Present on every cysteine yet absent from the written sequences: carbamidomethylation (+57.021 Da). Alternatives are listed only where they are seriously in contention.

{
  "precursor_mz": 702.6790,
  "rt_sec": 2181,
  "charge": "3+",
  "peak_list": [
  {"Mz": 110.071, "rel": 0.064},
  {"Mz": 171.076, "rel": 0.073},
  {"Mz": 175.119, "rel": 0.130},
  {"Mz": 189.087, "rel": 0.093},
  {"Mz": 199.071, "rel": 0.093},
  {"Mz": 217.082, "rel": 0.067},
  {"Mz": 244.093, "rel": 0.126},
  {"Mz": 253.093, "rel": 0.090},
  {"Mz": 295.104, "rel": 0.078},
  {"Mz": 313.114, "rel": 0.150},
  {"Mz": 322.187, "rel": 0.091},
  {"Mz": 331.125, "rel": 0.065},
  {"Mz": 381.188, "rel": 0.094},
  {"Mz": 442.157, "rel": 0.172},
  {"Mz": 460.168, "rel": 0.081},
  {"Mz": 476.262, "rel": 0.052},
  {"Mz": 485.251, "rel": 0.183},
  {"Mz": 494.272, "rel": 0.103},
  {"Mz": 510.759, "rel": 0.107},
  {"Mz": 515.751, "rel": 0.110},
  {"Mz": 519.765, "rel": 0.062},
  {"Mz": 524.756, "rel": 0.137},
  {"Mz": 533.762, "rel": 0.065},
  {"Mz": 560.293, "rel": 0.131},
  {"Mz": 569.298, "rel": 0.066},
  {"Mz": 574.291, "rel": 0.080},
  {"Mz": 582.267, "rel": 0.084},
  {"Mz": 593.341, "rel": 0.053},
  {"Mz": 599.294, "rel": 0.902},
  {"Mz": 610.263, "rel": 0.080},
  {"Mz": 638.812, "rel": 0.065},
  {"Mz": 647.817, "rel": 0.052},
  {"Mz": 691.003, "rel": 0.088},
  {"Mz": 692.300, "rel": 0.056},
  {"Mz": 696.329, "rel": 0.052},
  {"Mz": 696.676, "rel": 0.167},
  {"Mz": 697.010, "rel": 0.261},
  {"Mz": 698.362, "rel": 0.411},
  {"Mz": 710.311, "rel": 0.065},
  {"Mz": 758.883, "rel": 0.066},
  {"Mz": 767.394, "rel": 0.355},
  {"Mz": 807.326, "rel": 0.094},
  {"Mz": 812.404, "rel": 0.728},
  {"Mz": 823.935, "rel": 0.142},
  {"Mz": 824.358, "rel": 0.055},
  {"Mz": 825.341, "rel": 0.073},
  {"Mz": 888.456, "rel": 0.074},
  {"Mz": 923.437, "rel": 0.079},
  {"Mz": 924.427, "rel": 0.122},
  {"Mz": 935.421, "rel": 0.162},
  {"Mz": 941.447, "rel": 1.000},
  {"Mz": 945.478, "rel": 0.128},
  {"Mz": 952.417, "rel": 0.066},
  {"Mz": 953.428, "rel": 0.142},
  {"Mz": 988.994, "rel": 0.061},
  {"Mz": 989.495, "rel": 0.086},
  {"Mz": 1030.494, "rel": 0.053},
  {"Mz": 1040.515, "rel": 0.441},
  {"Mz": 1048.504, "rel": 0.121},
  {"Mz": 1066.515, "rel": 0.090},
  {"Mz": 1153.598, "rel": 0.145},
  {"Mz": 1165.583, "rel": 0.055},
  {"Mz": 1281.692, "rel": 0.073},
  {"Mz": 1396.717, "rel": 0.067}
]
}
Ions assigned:
175.12  y1 +R
322.19  y2 +F
485.25  y3 +Y
599.29  y4 +N
698.36  y5 +V
812.40  y6 +N
941.45  y7 +E
1040.52  y8 +V
1153.60  y9 +L
1281.69  y10 +K
1396.72  y11 +D
767.39  y12++ +H
823.94  y13++ +L
888.46  y14++ +E
945.48  y15++ +N
988.99  y16++ +S
217.08  b2 +ES
331.13  b3 +N
460.17  b4 +E
710.31  b6 +LH
825.34  b7 +D
953.43  b8 +K
1066.52  b9 +L
533.76  b9++
1165.58  b10 +V
647.82  b11++ +E
582.27  y4-NH3
923.44  y7-H2O
924.43  y7-NH3
758.88  y12-NH3++
199.07  b2-H2O
313.11  b3-H2O
442.16  b4-H2O
692.30  b6-H2O
807.33  b7-H2O
935.42  b8-H2O
1048.50  b9-H2O
524.76  b9-H2O++
574.29  b10-H2O++
638.81  b11-H2O++
696.33  b12-NH3++
189.09  a2
696.68  prec-H2O+++
697.01  prec-NH3+++
244.09  internal-NE
253.09  internal-HD
381.19  internal-HDK
494.27  internal-LHDK
110.07  immonium H
989.50  y16++ isotope
Possible identities:
1) ESNELHDKLVENVNYFR, high
Precursor mass error: -1.2 ppm | Share of listed intensity explained: 89% | Cleavages seen: 16 of 16 | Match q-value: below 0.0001 | Measured neutral mass: 2105.015 Da | Order taken from the database: none

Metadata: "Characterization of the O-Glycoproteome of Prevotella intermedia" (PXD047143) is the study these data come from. This sample is of Prevotella intermedia ATCC 25611 = DSM 20706 origin. Conditions of this sample: strain: ATCC 25611. Enzyme used for proteolysis: trypsin. The data come from Orbitrap Fusion Lumos.